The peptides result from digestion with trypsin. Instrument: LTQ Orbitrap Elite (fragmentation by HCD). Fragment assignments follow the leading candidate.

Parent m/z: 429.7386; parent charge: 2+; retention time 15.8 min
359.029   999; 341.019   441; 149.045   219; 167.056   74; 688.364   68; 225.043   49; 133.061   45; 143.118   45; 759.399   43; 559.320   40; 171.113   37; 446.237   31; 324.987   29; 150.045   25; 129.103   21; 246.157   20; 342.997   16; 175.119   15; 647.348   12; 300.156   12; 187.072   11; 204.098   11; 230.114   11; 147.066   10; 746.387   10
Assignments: 143.118 (a2), 171.113 (b2), 175.119 (y1), 246.157 (y2), 300.156 (b3), 446.237 (y4), 559.320 (y5), 688.364 (y6), 759.399 (y7)
Top candidate: VAELAEAR (90%)
Modifications: none | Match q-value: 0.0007 | Measured neutral mass: 857.463 Da | Order taken from the database: A5-E6